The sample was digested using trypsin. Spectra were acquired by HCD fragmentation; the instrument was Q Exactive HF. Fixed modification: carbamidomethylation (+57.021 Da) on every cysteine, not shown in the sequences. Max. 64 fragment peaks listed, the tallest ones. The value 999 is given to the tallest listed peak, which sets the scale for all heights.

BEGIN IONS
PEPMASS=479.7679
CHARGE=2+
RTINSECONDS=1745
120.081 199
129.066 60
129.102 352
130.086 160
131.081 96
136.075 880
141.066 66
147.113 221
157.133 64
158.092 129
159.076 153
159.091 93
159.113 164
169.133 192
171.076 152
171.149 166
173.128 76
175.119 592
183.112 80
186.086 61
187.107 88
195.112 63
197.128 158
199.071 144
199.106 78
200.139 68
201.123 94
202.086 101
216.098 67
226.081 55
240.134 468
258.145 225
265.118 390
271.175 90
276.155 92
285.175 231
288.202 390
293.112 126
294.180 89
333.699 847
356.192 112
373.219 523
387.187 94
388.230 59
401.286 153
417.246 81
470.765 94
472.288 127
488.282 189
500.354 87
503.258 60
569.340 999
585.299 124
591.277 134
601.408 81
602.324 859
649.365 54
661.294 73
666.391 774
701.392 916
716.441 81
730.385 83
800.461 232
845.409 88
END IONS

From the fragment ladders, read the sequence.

Since the precursor at m/z 479.7679 has charge 2+, its neutral mass is 957.521 Da.

The y ladder begins at 19.018 (water plus a proton) and is read from the C-terminus:
y1 175.119: +156.101 = R
y2 288.202: +113.083 = L/I
y3 417.246: +129.044 = E
y4 488.282: +71.036 = A
y5 602.324: +114.042 = N
y6 701.392: +99.068 = V
y7 800.461: +99.069 = V
Last y ion to whole peptide (MH+): 158.07 = a gap (could be A + S, or G + T, in either order)

Series: b; read from: N-terminus; start: a proton (1.007):
b2 159.076: +158.069 = a gap (could be A + S, or G + T, in either order)
b3 258.145: +99.069 = V

Reading, N- to C-terminus: [gap 158.069]VVNAELR (unresolved stretches are given as masses). Mass does not tell L from I, so L stands for either.

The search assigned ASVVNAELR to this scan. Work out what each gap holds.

- AS: calculated 158.069, observed 158.069
Its calculated mass is 957.524 Da, and the precursor gives 957.521.

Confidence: very high
Fragment annotation: 131.081: a2 | 141.066: b2-H2O | 158.092: y1-NH3 | 159.076: b2 | 175.119: y1 | 240.134: b3-H2O | 258.145: b3 | 271.175: y2-NH3 | 288.202: y2 | 417.246: y3 | 470.765: precursor-H2O(2+) | 488.282: y4 | 585.299: y5-NH3 | 602.324: y5 | 701.392: y6 | 800.461: y7